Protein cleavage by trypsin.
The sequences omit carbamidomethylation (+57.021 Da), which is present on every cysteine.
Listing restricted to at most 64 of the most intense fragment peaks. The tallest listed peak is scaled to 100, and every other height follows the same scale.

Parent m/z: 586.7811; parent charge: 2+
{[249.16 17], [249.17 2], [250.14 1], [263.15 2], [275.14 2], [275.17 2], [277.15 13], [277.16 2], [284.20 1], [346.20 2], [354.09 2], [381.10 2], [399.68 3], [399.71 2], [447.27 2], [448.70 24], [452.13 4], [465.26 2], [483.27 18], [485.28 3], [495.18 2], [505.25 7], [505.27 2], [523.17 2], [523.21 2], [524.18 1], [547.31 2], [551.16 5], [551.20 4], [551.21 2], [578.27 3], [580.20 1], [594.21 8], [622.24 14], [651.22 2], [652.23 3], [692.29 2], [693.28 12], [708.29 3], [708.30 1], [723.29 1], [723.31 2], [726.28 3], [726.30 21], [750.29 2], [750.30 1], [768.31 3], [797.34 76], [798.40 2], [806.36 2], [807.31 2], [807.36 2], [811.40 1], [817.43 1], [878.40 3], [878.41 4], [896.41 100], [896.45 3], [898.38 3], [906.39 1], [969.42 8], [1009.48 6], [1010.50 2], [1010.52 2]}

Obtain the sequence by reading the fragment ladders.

The 2+ precursor at m/z 586.7811 corresponds to a neutral mass of 1171.548 Da.

y ladder, starting at 19.018 for water plus a proton, read from the C-terminus:
y 275.17: +256.15 = possibly K + Q (order not shown)
y 483.27: +208.10 = possibly A + H (order not shown)
y 726.30: +243.03 = Y(+79.97)
y 797.34: +71.04 = A
y 896.41: +99.07 = V
y 1009.48: +113.07 = L/I
Step from the last y ion to MH+: 163.07 = Y

The b ladder begins at 1.007 (a proton) and is read from the N-terminus:
b2 277.15: +276.14 = possibly L/I + Y (order not shown)
b4 447.27: +170.12 = possibly A + V, or G + L/I (order not shown)
b 898.38: +451.11 = an unresolved gap
b 969.42: +71.04 = A
The gap from the last b ion to the whole peptide (MH+, less water) is 185.12, which corresponds to possibly G + K (order not shown)

Sequence with mass gaps: YLVAY[+79.9663]<gap 208.10>A<gap 185.12>. I and L are not distinguished.

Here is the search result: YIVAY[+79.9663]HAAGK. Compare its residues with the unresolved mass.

208.10: HA, 208.096 by calculation
185.12: GK, 185.116 by calculation
Peptide mass: 1171.543 Da (calculated).

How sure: secure
Annotated peaks: 249.16 is a2, 275.17 is y3, 277.15 is b2, 284.20 is int. IVA, 381.10 is int. Y[+79.9663]H, 447.27 is b4, 448.70 is y8++, 452.13 is int. AY[+79.9663]H, 483.27 is y5, 505.25 is y9++, 523.17 is int. AY[+79.9663]HA, 551.20 is int. VAY[+79.9663]H, 578.27 is p-NH3++, 726.30 is y6, 797.34 is y7, 896.41 is y8, 898.38 is b7, 969.42 is b8, 1009.48 is y9